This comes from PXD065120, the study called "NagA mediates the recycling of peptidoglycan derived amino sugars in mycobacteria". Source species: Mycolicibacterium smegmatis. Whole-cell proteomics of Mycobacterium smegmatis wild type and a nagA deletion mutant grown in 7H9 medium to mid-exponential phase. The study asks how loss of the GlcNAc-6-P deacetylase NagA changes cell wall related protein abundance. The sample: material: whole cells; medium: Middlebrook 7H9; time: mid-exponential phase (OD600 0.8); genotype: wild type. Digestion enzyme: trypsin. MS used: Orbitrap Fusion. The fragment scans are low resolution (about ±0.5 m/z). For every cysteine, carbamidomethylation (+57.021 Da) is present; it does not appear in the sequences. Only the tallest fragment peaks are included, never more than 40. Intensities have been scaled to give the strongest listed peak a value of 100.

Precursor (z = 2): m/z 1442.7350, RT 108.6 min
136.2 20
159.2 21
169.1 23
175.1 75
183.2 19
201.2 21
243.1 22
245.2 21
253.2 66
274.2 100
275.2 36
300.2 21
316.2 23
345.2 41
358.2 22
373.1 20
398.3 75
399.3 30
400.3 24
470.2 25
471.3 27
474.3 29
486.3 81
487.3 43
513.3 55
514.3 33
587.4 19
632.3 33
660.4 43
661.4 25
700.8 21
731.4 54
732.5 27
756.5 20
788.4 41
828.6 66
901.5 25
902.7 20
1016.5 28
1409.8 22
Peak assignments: y1 at 175.1 | y2 at 274.2 | y3 at 345.2 | y4 at 474.3 | y5 at 587.4 | y7 at 828.6 | y13 at 1409.8 | b3 at 398.3 | b4 at 513.3 | b5 at 660.4 | b6 at 731.4 | b7 at 788.4 | b8 at 901.5 | b9 at 1016.5 | b2-H2O at 243.1 | a5 at 632.3 | imm(W) at 159.2 | b6 M+1 at 732.5
Sequences that fit:
* FLHDFAGIDATWTPANIADQLIEAVR 0.99
Molecular formula: C132H198N34O39 | Error: -0.0 ppm | Explained intensity: 55% | Bonds covered: 14 of 25 | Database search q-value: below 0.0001 | From protein: GMP synthase [glutamine-hydrolyzing] (guaA, A0QSV0) | Location: 187-212 | Protein's organism: Mycolicibacterium smegmatis | Precursor neutral mass: 2883.455 Da | Residues whose order the peaks leave open: F1-H3, A10-T13, P14-D19, Q20-L21